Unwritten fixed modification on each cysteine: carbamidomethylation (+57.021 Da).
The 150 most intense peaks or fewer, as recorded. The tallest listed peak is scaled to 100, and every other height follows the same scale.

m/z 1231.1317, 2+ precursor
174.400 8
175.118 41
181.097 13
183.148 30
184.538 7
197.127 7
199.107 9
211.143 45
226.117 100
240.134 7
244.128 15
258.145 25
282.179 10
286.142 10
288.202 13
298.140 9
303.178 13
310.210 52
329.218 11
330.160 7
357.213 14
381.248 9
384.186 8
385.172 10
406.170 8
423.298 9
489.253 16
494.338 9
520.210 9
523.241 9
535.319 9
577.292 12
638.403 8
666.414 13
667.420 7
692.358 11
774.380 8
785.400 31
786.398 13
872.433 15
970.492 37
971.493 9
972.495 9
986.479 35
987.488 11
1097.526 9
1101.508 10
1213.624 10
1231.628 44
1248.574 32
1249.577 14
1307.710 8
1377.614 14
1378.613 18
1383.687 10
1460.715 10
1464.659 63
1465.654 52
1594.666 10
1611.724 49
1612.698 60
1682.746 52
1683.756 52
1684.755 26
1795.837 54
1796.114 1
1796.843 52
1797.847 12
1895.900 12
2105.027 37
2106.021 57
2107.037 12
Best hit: ATALPLVLAFSEFDNSPQAWQR
Confidence in the match: 0.99
Chemical formula: C113H169N29O33 | Calculated monoisotopic mass: 2460.2438 Da | Error: +2.1 ppm | Matched intensity: 72% | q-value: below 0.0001 | Protein: Pds-like3, phytoene desaturase-like protein (PHATRDRAFT_15806, B7GA36) | Residues: 138-159 | Protein's organism: Phaeodactylum tricornutum | Residues whose order the peaks leave open: A1-A3, P5-V7, P17-A19
Assigned peaks:
175.118,y1 +R
303.178,y2 +Q
489.253,y3 +W
785.400,y6 +PQA
872.433,y7 +S
986.479,y8 +N
1101.508,y9 +D
1248.574,y10 +F
1377.614,y11 +E
1464.659,y12 +S
1611.724,y13 +F
1682.746,y14 +A
1795.837,y15 +L
2105.027,y18 +PLV
244.128,b3 +ATA
357.213,b4 +L
666.414,b7 +PLV
1594.666,y13-17
226.117,b3-18
329.218,a4
183.148,internal LP-28
211.143,internal LP
282.179,internal ALP
310.210,internal PLV
384.186,internal SPQA
423.298,internal LPLV
667.420,b7 13C
786.398,y6 13C
987.488,y8 13C
1249.577,y10 13C
1378.613,y11 13C
1465.654,y12 13C
1683.756,y14 13C
1684.755,y14 13C2
1796.843,y15 13C
1797.847,y15 13C2
2106.021,y18 13C
2107.037,y18 13C2

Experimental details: The sample material stems from Phaeodactylum tricornutum. Cells grown in Mf medium, then 3 days iron-deficient ± 1 µM Ga(III)-DFCH; sonication with digitonin, acetone precipitation, trypsin digestion, ZipTip desalting; nanoLC C18 50 cm, 2 h gradient, Q Exactive Plus, HCD Top20 DDA. Sample details: material: cells. The peptides result from digestion with trypsin. The data come from Q Exactive Plus.